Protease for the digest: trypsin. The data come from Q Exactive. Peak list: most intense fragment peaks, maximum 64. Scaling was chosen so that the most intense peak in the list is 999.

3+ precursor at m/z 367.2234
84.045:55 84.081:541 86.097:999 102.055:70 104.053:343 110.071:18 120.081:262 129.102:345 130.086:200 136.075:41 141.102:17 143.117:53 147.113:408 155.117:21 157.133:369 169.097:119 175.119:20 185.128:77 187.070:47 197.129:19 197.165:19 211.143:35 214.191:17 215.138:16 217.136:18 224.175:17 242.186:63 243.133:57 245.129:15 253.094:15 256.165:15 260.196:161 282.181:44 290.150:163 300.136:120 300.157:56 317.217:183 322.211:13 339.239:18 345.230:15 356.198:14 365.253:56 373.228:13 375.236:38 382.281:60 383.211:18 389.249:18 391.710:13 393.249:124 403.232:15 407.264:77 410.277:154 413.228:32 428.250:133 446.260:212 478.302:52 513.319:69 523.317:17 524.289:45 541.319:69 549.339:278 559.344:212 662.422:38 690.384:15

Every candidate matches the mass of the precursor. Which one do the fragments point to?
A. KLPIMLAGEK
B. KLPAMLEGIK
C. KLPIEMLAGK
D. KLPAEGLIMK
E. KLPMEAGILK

Candidate B, KLPAMLEGIK. Matched b and y ions by option: 3 for A, 10 for B, 3 for C, 5 for D and 4 for E.

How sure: 99%
What each peak is: 84.045 imm E-18, 84.081 imm K-17, 86.097 imm L/I, 102.055 imm E, 104.053 imm M, 129.102 y(1)-18, 130.086 y(1)-17, 141.102 internal PA-28, 147.113 y(1), 169.097 internal PA, 187.070 internal EG, 197.129 b(4)-17^2+, 211.143 internal LP, 214.191 a(2), 215.138 internal LE-28, 217.136 internal ML-28, 224.175 b(2)-18, 242.186 b(2), 243.133 internal LE, 245.129 internal ML, 260.196 y(2), 282.181 internal LPA, 300.136 internal PAM, 300.157 internal LEG, 317.217 y(3), 322.211 b(3)-17, 339.239 b(3), 382.281 a(4), 393.249 b(4)-17, 410.277 b(4), 428.250 y(4)-18, 446.260 y(4), 513.319 a(5), 524.289 b(5)-17, 541.319 b(5), 559.344 y(5), 690.384 y(6)